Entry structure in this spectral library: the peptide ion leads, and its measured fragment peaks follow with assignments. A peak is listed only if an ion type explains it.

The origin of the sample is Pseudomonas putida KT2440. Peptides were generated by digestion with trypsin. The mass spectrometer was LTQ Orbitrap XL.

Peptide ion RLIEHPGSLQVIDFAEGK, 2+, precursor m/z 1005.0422
- x=204.134 y=33.1 (y2)
- x=333.177 y=12.8 (y3)
- x=404.217 y=11.9 (y4)
- x=512.315 y=46.2 (b4)
- x=551.283 y=80.8 (y5)
- x=566.327 y=95.6 (b10^2)
- x=615.847 y=40.2 (b11^2)
- x=649.378 y=90.2 (b5)
- x=666.312 y=28.8 (y6)
- x=729.901 y=100.0 (b13^2)
- x=803.436 y=32.3 (b7)
- x=903.485 y=60.9 (b16^2)
- x=996.029 y=29.5 (p-H2O^2)
- x=996.532 y=72.4 (p-NH3^2)
- x=1360.723 y=26.9 (y13)
- x=1458.803 y=84.9 (b13)
ID confidence: 99%

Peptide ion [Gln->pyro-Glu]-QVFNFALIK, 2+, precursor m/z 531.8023
- x=84.081 y=7.1 (immonium K-NH3)
- x=86.097 y=33.7 (immonium L/I)
- x=120.081 y=100.0 (immonium F)
- x=129.102 y=8.5 (y1-H2O)
- x=130.086 y=3.4 (y1-NH3)
- x=147.112 y=19.0 (y1)
- x=183.112 y=15.9 (a2)
- x=185.127 y=3.4 (internal AL)
- x=191.117 y=1.5 (internal FA-CO)
- x=219.112 y=12.2 (internal FA)
- x=260.196 y=6.6 (y2)
- x=262.119 y=12.9 (internal FN)
- x=444.318 y=6.8 (y4)
- x=591.381 y=7.9 (y5)
- x=619.286 y=4.8 (b5)
- x=705.425 y=5.7 (y6)
ID confidence: 85%
Next best: [Gln->pyro-Glu]-QVFNFALLK 10%

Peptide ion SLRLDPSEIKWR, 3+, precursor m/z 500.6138
- x=173.128 y=98.4 (a2)
- x=175.118 y=32.9 (y1)
- x=201.123 y=58.9 (b2)
- x=301.691 y=5.3 (y4^2)
- x=361.197 y=22.1 (y2)
- x=458.256 y=51.6 (y7^2)
- x=489.291 y=34.0 (y3)
- x=585.334 y=100.0 (b5)
- x=602.376 y=19.2 (y4)
- x=898.464 y=19.8 (b8)
ID confidence: 99%